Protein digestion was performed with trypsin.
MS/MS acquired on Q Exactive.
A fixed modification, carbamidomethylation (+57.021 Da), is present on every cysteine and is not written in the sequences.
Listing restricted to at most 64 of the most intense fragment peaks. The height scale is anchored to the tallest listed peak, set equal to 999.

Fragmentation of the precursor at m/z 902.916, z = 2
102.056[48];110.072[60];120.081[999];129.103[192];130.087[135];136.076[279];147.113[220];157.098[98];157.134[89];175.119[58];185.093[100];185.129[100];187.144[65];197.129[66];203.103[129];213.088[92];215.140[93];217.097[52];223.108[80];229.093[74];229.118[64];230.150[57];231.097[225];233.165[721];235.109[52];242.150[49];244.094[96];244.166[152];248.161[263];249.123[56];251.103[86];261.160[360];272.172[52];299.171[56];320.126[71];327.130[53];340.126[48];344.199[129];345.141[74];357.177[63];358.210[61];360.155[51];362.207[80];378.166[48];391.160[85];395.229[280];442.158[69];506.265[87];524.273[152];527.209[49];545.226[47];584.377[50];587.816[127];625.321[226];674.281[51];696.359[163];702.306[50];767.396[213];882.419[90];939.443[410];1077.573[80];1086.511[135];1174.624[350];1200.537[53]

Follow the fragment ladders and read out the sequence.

Precursor at m/z 902.916 and 2+, hence neutral mass 1803.817 Da.

y series | from C-terminus | start H2O + H+ (19.018):
y1 147.113: +128.095 = K
y2 248.161: +101.048 = T
y3 395.229: +147.068 = F
y4 524.273: +129.044 = E
y5 625.321: +101.048 = T
y6 696.359: +71.038 = A
y7 767.396: +71.037 = A
y8 882.419: +115.023 = D
y9 939.443: +57.024 = G
y10 1086.511: +147.068 = F
Intact peptide (MH+) less the final y ion: 718.31 = a stretch of undetermined residues

b ladder (N-terminus first), start = proton (1.007):
b2 261.160: +260.153 = a gap, perhaps F + L/I
b3 362.207: +101.047 = T

Between the cleavages of b 362.207 and y 1086.511, by the precursor mass: 357.11 = a stretch of undetermined residues

From these steps alone: (260.153 Da)T(357.11 Da)FGDAATEFTK.

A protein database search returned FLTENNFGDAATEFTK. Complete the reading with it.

The gap of 260.153 is FL, calculated 260.152.
The gap of 357.11 is ENN, calculated 357.128.
Its calculated mass is 1803.832 Da, and the precursor gives 1803.817.

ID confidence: 90%
Ion assignments: E immonium (102.056), F immonium (120.081), y(1)-18 (129.103), y(1)-17 (130.087), y(1) (147.113), internal LT-28 (187.144), internal LT-18 (197.129), internal TE-28 (203.103), internal TE-18 (213.088), internal LT (215.140), internal NN (229.093), y(2)-18 (230.150), internal TE (231.097), a(2) (233.165), internal EN (244.094), y(2) (248.161), internal FT (249.123), b(2) (261.160), internal FGD (320.126), internal TEN-18 (327.130), b(3)-18 (344.199), internal TEN (345.141), internal TEF-18 (360.155), b(3) (362.207), internal TEF (378.166), internal FGDA (391.160), y(3) (395.229), y(4)-18 (506.265), y(4) (524.273), y(5) (625.321), y(6) (696.359), b(6)-17 (702.306), y(7) (767.396), y(8) (882.419), y(9) (939.443), y(10) (1086.511)